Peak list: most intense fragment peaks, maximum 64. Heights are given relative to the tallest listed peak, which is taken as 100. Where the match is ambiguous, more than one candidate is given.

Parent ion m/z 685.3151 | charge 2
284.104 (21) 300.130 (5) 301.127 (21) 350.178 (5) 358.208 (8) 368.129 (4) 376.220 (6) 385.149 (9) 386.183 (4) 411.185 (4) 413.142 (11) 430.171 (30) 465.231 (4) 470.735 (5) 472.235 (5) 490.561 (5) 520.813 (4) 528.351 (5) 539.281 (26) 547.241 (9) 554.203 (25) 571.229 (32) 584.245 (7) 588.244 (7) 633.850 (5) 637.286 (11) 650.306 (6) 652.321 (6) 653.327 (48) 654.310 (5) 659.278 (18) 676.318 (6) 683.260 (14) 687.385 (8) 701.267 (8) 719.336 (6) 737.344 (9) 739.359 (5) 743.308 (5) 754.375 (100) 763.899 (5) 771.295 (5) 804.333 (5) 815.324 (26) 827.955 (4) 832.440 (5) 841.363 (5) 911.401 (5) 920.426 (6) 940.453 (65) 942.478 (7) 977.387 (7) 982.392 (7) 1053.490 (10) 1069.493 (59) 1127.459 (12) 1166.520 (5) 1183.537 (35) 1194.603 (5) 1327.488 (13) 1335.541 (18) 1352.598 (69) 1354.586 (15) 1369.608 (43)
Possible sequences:
  WNEWTNYQTK (prob. 99%)
Molecular formula: C63H84N16O19
Share of listed intensity explained: 53%
Precursor neutral mass: 1368.616 Da
Order taken from the database: Q8-K10
What each peak is: 284.10 b2-NH3; 301.13 b2; 358.21 y3-H2O; 376.22 y3; 413.14 b3-NH3; 430.17 b3; 470.74 y7++; 539.28 y4; 653.33 y5; 676.32 precursor-H2O++; 737.34 y6-NH3; 754.38 y6; 940.45 y7; 977.39 b7-NH3; 1069.49 y8; 1166.52 y9-NH3; 1183.54 y9; 1369.61 precursor

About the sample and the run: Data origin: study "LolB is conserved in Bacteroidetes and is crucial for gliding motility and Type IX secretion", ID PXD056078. Organism(s): Flavobacterium johnsoniae. Protease for the digest: trypsin. The mass spectrometer used for acquisition was timsTOF Pro.